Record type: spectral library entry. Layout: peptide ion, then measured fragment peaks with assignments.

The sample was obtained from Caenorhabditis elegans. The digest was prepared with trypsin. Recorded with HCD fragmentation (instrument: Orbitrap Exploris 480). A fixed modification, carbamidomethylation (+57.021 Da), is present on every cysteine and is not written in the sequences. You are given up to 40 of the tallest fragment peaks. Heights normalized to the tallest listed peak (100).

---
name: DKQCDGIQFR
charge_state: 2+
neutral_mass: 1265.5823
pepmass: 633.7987
ms2:
  120.080: 7  # immonium F
  129.102: 88
  136.075: 10
  147.112: 13
  175.118: 32  # y1
  184.109: 6
  209.091: 22
  218.149: 6
  226.118: 46  # b2-H2O
  244.128: 36  # b2
  289.161: 7
  322.185: 15  # y2
  354.178: 12  # b3-H2O
  372.185: 29  # b3
  433.214: 8  # y3-NH3
  444.115: 6
  450.243: 26  # y3
  503.230: 27  # y8-H2O(2+)
  572.780: 8
  576.281: 17  # y9(2+)
  581.281: 15
  581.767: 11
  585.814: 11
  601.321: 6
  615.296: 13
  616.289: 13
  620.349: 53  # y5
  624.792: 15  # precursor-H2O(2+)
  625.284: 28  # precursor-NH3(2+)
  647.244: 8  # b5
  735.373: 36  # y6
  817.358: 6
  895.406: 100  # y7
  1005.458: 7  # y8-H2O
  1006.438: 19  # y8-NH3
  1023.465: 79  # y8
  1038.507: 9
  1170.608: 8
  1228.627: 14
  1229.645: 7
Probability: 99%

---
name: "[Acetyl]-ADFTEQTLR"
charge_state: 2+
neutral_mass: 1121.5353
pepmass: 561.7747
ms2:
  120.080: 100  # immonium F
  129.102: 16
  130.086: 6
  132.101: 8
  136.075: 11
  147.112: 10
  173.128: 7
  175.118: 15  # y1
  185.164: 15
  187.144: 6
  207.111: 20
  213.159: 10
  228.134: 6
  229.081: 8  # b2
  235.106: 26
  243.132: 14
  270.181: 9
  288.203: 6  # y2
  318.143: 5
  354.175: 8
  389.251: 8  # y3
  459.183: 5  # b4-H2O
  496.244: 5  # y8-H2O(2+)
  517.309: 16  # y4
  526.503: 5
  610.288: 5
  646.349: 31  # y5
  707.344: 45
  730.377: 6  # y6-NH3
  747.395: 50  # y6
  761.429: 10
  762.436: 17
  823.431: 5
  853.522: 5
  854.416: 7
  887.434: 7
  894.463: 12  # y7
  910.508: 6
  1009.503: 9  # y8
  1024.513: 5
Probability: 99%